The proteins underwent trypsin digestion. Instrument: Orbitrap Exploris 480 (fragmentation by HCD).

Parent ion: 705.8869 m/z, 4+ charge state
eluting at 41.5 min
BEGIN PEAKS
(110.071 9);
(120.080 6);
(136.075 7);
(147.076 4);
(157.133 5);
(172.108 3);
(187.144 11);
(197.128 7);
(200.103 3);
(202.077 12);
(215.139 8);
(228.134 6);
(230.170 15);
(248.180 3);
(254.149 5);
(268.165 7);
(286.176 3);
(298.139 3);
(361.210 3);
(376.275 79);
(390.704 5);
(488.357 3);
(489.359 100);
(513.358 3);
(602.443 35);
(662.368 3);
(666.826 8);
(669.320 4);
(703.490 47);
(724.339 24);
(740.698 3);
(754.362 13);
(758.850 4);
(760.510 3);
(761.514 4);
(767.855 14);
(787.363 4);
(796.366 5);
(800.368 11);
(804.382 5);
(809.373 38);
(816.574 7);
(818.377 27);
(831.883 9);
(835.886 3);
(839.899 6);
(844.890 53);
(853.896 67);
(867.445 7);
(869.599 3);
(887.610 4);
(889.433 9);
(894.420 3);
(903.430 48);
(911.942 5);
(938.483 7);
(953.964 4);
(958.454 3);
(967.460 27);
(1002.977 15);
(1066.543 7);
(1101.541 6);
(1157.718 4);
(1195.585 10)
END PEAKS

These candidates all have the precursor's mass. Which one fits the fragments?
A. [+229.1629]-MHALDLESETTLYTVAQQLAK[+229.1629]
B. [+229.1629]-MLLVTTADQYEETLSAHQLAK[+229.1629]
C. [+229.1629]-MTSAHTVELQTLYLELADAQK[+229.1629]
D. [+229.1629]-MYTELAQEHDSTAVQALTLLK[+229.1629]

D: [+229.1629]-MYTELAQEHDSTAVQALTLLK[+229.1629]. How many b and y ions match? 3 for A, 2 for B, 2 for C and 20 for D.

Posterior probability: 99%
Fragment annotation: 110.07 (imm H), 136.08 (imm Y), 172.11 (internal AQ-CO), 187.14 (internal LT-CO), 197.13 (internal LT-H2O), 200.10 (internal AQ), 215.14 (internal LT), 228.13 (internal VQ), 230.17 (intact tag), 268.17 (internal ALT-H2O), 286.18 (internal ALT), 361.21 (b1), 376.28 (y1), 489.36 (y2), 602.44 (y3), 666.83 (b9++), 703.49 (y4), 724.34 (b10++), 754.36 (b4), 758.85 (b11-H2O++), 767.86 (b11++), 809.37 (b12-H2O++), 816.57 (y5), 818.38 (b12++), 844.89 (b13-H2O++), 853.90 (b13++), 867.45 (b5), 869.60 (y6-H2O), 887.61 (y6), 894.42 (b14-H2O++), 903.43 (b14++), 938.48 (b6), 958.45 (b15-H2O++), 967.46 (b15++), 1002.98 (b16++), 1066.54 (b7), 1195.59 (b8)